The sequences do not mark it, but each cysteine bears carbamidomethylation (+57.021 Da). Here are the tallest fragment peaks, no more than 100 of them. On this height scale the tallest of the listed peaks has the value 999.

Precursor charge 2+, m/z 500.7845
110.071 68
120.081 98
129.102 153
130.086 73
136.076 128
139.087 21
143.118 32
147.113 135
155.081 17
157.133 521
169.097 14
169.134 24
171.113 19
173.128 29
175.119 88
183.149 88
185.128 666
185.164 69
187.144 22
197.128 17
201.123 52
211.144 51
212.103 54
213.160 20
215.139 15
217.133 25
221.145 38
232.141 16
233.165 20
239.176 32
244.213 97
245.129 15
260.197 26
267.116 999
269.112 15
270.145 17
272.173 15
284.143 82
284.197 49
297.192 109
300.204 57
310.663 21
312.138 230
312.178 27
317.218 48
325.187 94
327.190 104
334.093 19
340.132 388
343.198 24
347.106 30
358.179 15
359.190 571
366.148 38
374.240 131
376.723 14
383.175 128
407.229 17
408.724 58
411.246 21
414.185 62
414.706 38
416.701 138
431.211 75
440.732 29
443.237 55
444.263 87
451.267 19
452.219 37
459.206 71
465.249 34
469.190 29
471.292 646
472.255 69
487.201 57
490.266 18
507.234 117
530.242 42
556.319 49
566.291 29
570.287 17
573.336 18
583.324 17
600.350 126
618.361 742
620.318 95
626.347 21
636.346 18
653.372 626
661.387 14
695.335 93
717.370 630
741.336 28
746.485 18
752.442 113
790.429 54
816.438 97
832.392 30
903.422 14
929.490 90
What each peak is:
175.119,y1 +R
232.141,y2 +G
507.234,y4 +M[+15.9949]Q
620.318,y5 +L
310.663,y5²⁺
717.370,y6 +P
359.190,y6²⁺
816.438,y7 +V
408.724,y7²⁺
185.128,b2 +AI
284.197,b3 +V
443.237,y4-CH4SO
556.319,y5-CH4SO
653.372,y6-CH4SO
327.190,y6-CH4SO²⁺
752.442,y7-CH4SO
376.723,y7-CH4SO²⁺
157.133,a2
358.179,internal PLM[+15.9949]
Best candidate: AIVPLM[+15.9949]QGR
Match confidence: 99%
Alternative assignments: none
Modifications: oxidation on M6 | Precursor error: +0.9 ppm | Intensity explained: 37% | Protein match: RNA helicase (EHI_093900, C4LYI1) | Protein positions: 48-56 | Protein's organism: Entamoeba histolytica | Measured neutral mass: 999.554 Da

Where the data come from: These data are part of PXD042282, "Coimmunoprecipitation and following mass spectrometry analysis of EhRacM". Origin (species): Entamoeba histolytica HM-1:IMSS. Sample details: strain: HM-1:IMSS; material: trophozoites; genotype: HA-EhRacM overexpression; treatment: DSP crosslinking; medium: BIS medium; extract: anti-HA co-immunoprecipitation eluate. The protease used was trypsin. These spectra were measured on Orbitrap Fusion Lumos.